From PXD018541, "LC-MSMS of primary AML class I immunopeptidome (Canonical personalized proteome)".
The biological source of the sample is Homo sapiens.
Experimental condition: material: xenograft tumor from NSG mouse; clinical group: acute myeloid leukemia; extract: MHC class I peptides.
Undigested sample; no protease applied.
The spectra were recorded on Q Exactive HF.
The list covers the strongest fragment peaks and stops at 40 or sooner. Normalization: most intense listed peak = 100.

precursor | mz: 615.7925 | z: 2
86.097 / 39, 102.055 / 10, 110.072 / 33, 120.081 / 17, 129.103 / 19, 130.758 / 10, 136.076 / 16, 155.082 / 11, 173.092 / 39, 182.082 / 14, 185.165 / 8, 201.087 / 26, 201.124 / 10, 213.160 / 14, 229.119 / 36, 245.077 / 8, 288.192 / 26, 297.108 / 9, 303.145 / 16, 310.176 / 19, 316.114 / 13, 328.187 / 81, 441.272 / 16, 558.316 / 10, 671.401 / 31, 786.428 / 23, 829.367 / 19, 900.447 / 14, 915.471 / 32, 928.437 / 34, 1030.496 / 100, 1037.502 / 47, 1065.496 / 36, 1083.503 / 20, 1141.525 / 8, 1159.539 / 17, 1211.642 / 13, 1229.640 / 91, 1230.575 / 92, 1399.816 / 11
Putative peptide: AEDEDLRVHF
Estimated probability: 0.99
Modified residues: none | Monoisotopic mass: 1229.5677 Da | Precursor mass error: +2.3 ppm | From protein: X-ray repair cross-complementing protein 6 (XRCC6, P12956) | Location: 224-233 | Organism: Homo sapiens | Measured neutral mass: 1229.570 Da
What each peak is: 1030.496 y8, 1230.575 p, 1037.502 a9, 173.092 a2, 86.097 imm. L/I, 229.119 internal DL, 1065.496 b9, 928.437 b8, 110.072 imm. H, 915.471 y7, 671.401 y5, 201.087 b2, 786.428 y6, 829.367 b7, 1159.539 y9, 120.081 imm. F, 303.145 y2, 900.447 a8, 316.114 b3, 558.316 y4, 201.124 internal DL-CO, 102.055 imm. E, 1141.525 y9-H2O, 245.077 internal ED